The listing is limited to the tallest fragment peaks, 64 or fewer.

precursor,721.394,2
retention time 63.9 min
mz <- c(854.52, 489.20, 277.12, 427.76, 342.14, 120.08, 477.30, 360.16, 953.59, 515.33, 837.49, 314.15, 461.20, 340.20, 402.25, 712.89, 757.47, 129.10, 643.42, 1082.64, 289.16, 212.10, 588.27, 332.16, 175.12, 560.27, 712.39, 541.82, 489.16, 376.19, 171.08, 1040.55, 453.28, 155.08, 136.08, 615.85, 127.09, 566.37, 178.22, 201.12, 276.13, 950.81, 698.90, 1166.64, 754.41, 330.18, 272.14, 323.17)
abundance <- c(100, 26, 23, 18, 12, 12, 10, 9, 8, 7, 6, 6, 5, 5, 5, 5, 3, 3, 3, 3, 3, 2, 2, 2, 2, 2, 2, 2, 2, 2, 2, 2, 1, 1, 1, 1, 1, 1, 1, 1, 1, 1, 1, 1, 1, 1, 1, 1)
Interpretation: (pyro)-QTFEVPNKIINR 99%
Modifications: cyclisation to pyroglutamate on the N-terminus | Chemical formula: C65H104N18O19 | Monoisotopic mass: 1440.7725 Da | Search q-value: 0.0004 | Species: Homo sapiens | Order not shown by the fragments: Q1-F3
Peaks accounted for:
| m/z | ion |
|---|---|
| 120.08 | Imm-F |
| 175.12 | y1 |
| 212.10 | PN internal |
| 272.14 | y2-NH3 |
| 277.12 | FE internal |
| 289.16 | y2 |
| 332.16 | a3 |
| 340.20 | PNK internal |
| 342.14 | b3-H2O |
| 360.16 | b3 |
| 376.19 | FEV internal |
| 402.25 | y3 |
| 427.76 | y7^2+ |
| 453.28 | PNKI internal |
| 461.20 | a4 |
| 477.30 | y8^2+ |
| 489.20 | b4 |
| 515.33 | y4 |
| 541.82 | y9^2+ |
| 560.27 | a5 |
| 566.37 | PNKII internal |
| 588.27 | b5 |
| 643.42 | y5 |
| 712.39 | prec-H2O^2+ |
| 757.47 | y6 |
| 837.49 | y7-NH3 |
| 854.52 | y7 |
| 953.59 | y8 |
| 1040.55 | b9 |
| 1082.64 | y9 |

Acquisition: Taxon: Homo sapiens. Recorded for this sample: extract: HLA-I bound peptides (immunoprecipitation). Protease: none. MS2 spectra: HCD, acquired on Orbitrap Fusion Lumos.